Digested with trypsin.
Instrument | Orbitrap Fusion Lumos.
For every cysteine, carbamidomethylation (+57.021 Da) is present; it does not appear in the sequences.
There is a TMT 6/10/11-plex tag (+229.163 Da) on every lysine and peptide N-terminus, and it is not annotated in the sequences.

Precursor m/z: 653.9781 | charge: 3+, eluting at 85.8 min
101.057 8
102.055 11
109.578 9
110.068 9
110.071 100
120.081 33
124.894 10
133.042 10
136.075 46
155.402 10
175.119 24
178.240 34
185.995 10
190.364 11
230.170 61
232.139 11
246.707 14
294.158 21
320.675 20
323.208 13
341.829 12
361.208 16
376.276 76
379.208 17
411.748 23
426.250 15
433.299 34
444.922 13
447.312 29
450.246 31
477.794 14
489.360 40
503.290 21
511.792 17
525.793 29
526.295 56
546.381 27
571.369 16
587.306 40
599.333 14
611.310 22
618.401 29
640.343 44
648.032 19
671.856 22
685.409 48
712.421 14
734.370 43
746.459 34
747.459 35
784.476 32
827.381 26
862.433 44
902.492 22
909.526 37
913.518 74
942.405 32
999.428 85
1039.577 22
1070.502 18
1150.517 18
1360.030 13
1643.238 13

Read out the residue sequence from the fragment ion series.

Precursor (3+) at m/z 653.9781: neutral mass 1958.912 Da.

y series from the C-terminal end, starting value H2O + H+ (19.018):
y1 175.119: +156.101 = R
y2 232.139: +57.020 = G
y3 379.208: +147.069 = F
y4 450.246: +71.038 = A
y5 587.306: +137.060 = H
y6 734.370: +147.064 = F
y7 862.433: +128.063 = Q
Going from the last y ion to the whole peptide (MH+): 1097.49 = an open gap

For the b series, read from the N-terminus and start from a proton (1.007):
b1 361.208: +360.201 = M with the terminal +229.16
b3 611.310: +250.102 = a gap that could be S + Y
b5 827.381: +216.071 = a gap that could be D + T, or E + S
b6 942.405: +115.024 = D
b7 999.428: +57.023 = G

Given the precursor mass, the b ion at 999.428 and the y ion at 862.433 break bonds that are 99.07 apart: V

So far the sequence reads M<gap 250.102><gap 216.071>DGVQFHAFGR, with masses in place of the unread parts.

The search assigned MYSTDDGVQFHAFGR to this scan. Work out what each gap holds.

The gap of 250.102 is YS, calculated 250.095.
The gap of 216.071 is TD, calculated 216.075.
Total: 1958.915 Da calculated, 1958.912 Da from the precursor.

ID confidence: very strong
Interpreted peaks:
imm. H 110.071
b7 999.428
intact tag 230.170
imm. Y 136.075
y7 862.433
y6 734.370
y5 587.306
imm. F 120.081
b6 942.405
y4 450.246
b5 827.381
y1 175.119
b3 611.310
y5^2 294.158
y3 379.208
b1 361.208
y2 232.139